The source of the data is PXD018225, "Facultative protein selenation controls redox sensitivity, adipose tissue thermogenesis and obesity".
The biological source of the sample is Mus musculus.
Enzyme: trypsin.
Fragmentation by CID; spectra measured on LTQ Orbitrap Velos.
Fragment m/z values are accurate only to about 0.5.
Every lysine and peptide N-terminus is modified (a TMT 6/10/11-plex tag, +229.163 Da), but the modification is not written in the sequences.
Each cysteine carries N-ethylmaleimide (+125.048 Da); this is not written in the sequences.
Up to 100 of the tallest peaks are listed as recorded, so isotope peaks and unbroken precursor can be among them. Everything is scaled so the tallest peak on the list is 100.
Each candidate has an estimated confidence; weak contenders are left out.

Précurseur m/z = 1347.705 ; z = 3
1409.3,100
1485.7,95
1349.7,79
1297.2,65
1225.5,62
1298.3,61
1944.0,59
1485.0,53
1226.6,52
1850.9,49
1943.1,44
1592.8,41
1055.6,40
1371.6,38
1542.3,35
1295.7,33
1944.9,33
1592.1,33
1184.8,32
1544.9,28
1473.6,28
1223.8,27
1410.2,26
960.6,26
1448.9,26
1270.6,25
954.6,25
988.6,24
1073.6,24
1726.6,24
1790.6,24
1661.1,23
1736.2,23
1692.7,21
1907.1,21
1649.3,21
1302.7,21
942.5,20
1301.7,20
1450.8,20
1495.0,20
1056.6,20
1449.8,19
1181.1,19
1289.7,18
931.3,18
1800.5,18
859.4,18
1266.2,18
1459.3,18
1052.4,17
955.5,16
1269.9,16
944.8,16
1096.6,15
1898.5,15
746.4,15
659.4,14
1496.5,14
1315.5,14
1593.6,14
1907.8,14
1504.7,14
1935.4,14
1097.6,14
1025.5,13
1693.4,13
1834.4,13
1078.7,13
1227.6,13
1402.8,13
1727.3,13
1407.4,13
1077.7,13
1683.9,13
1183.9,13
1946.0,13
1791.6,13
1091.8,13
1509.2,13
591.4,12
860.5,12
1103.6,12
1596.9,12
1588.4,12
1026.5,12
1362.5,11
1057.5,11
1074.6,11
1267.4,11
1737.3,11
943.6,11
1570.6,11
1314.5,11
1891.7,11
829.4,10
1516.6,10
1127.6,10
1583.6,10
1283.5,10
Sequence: ITQSSLTICFPEYTGANKYDEAASYIQSK
Certainty: 0.99
Elemental formula: C173[13C]12H285N38[15N]3O57S; Calculated mass: 4040.0697 Da; Matched intensity: 27%; Cleavages seen: 14 of 28; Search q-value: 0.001; Protein's organism: Mus musculus; Measured neutral mass: 4040.093 Da
Marked peaks: 591.4 [y3] | 659.4 [b4] | 746.4 [b5] | 942.5 [b7-H2O] | 943.6 [b7-H2O iso1] | 954.6 [y6] | 955.5 [y6 iso1] | 960.6 [b7] | 1025.5 [y7] | 1052.4 [y15++] | 1055.6 [b8-H2O or y23-H2O+++] | 1073.6 [b8] | 1074.6 [b8 iso1] | 1096.6 [y8] | 1225.5 [y9] | 1226.6 [y9 iso1] | 1269.9 [b18++] | 1297.2 [y19++] | 1301.7 [b9] | 1448.9 [b10] | 1449.8 [b10 iso1] | 1473.6 [b21++] | 1485.0 [y21++] | 1592.1 [y23++]